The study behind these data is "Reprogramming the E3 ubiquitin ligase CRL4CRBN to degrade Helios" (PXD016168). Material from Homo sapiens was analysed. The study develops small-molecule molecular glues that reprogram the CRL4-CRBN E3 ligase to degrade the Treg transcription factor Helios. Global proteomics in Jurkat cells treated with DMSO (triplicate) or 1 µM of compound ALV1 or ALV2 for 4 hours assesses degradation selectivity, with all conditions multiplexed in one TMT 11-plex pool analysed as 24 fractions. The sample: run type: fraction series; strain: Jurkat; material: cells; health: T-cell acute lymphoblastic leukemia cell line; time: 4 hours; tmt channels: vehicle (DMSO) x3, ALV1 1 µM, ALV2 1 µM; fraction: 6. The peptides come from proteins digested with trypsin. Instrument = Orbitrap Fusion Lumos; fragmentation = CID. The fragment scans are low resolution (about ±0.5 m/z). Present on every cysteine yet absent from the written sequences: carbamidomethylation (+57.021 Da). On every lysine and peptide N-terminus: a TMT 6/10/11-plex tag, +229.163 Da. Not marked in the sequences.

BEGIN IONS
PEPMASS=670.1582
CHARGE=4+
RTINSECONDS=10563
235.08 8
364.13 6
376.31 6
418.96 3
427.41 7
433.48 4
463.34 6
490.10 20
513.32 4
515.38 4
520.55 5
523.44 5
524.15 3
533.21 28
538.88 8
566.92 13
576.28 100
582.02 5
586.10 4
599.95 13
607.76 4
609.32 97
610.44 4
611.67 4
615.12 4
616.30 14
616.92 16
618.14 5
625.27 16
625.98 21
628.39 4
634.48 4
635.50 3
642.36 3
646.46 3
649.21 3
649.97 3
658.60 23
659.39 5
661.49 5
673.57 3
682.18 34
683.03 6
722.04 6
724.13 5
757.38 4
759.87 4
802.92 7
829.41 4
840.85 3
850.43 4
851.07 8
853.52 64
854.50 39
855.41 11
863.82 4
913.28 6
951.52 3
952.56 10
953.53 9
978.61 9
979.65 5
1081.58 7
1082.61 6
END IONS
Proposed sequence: VRPVALIPSSIPHEVPQILINR, probability 0.99
Molecular formula: C120[13C]4H210N33[15N]O31 | Cleavages seen: 8 of 21 | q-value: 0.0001 | Protein match: NAD-dependent protein deacetylase sirtuin-1 (SIRT1, Q96EB6) | Species: Homo sapiens | Neutral mass: 2676.604 Da | Residues the ladder does not order: V1-I7, P8-S10, P12-H13, P16-Q17, L19-R22
Identified fragments: b7++ (490.10) | y4+ (515.38) | b13+++ (533.21) | b14+++ (576.28) | b15+++ (609.32) | b10++ (625.27) | y5+ (628.39) | y11++ (658.60) | b11++ (682.18) | y15++ (850.43) | y7+ (853.52) | y7+ isotope (854.50) | y8+ (952.56) | b7+ (978.61) | b7+ isotope (979.65) | y9+ (1081.58)